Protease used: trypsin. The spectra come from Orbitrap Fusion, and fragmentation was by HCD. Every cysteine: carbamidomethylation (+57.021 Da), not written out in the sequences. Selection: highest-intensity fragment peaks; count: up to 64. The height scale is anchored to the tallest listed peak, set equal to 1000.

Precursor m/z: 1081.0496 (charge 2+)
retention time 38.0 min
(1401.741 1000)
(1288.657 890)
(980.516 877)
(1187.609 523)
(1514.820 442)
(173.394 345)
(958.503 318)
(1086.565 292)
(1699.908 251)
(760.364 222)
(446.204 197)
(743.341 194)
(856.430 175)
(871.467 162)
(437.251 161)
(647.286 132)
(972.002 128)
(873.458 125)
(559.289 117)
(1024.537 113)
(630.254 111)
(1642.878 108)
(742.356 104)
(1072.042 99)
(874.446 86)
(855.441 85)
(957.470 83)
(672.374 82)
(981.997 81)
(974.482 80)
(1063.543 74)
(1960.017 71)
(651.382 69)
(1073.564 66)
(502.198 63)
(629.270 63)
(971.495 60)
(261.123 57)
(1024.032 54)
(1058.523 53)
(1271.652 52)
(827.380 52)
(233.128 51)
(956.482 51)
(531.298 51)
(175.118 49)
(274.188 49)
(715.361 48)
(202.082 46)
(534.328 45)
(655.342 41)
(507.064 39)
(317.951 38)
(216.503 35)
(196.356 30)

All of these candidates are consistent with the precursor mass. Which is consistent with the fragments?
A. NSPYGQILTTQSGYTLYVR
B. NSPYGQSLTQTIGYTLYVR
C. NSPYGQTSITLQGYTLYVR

A
Matched b and y ions stand at 20 for A, 13 for B and 13 for C.

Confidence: 0.99
Interpreted peaks:
* 175.118 = y1
* 274.188 = y2
* 437.251 = y3
* 651.382 = y5
* 871.467 = y7
* 958.503 = y8
* 1086.565 = y9
* 1187.609 = y10
* 1288.657 = y11
* 1401.741 = y12
* 1514.820 = y13
* 1642.878 = y14
* 1699.908 = y15
* 1960.017 = y17
* 980.516 = y17^2
* 1024.032 = y18^2
* 202.082 = b2
* 647.286 = b6
* 760.364 = b7
* 873.458 = b8
* 972.002 = y17-17^2
* 502.198 = b5-17
* 629.270 = b6-18
* 630.254 = b6-17
* 742.356 = b7-18
* 743.341 = b7-17
* 855.441 = b8-18
* 856.430 = b8-17
* 956.482 = b9-18
* 957.470 = b9-17
* 1058.523 = b10-17
* 1072.042 = precursor-18^2
* 233.128 = int PY-28
* 261.123 = int PY
* 446.204 = int PYGQ
* 559.289 = int PYGQI
* 672.374 = int PYGQIL
* 1024.537 = y18^2+i